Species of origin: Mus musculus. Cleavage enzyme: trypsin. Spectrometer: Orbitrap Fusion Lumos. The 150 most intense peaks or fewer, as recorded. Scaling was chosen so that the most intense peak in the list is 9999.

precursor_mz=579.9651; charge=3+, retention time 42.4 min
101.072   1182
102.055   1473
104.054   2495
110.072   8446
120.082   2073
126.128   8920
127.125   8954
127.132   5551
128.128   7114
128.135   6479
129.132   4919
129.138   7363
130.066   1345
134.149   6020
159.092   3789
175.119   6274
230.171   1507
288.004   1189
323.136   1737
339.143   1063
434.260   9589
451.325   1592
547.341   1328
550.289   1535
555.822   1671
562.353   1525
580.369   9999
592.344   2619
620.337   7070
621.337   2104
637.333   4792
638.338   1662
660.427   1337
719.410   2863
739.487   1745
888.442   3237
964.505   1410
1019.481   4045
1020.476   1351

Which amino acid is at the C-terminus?
R, arginine.

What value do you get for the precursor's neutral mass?
By the relation M = (m/z − 1.00728) × 3, M is 1736.873 Da.

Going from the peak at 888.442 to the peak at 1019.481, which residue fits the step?
gap=131.039; residue=methionine (M); residue mass=131.040

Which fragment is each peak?
y1 +R (175.119), y5 (637.333), y8 +GGH (888.442), y9 +M (1019.481), b1 +(+304.21)-E (434.260), b2 +W (620.337), b3 +V (719.410), b6 +MGG (964.505), a2 (592.344), GGHS internal (339.143), Imm-E (102.055), Imm-M (104.054), Imm-H (110.072), Imm-F (120.082), Imm-W (159.092), reporter ion (126.128), reporter ion (127.125), reporter ion (127.132), reporter ion (128.128), reporter ion (128.135), reporter ion (129.132), reporter ion (129.138), reporter ion (134.149), b2 M+1 (621.337), y5 M+1 (638.338), y9 M+1 (1020.476)

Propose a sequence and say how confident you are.
(+304.21)-EWVMGGHSFLDR - very strong

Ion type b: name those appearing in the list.
b1, b2, b3 and b6.

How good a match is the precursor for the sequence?
Calculation gives m/z 579.9616, hence an error of +6.1 ppm.

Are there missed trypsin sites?
Zero.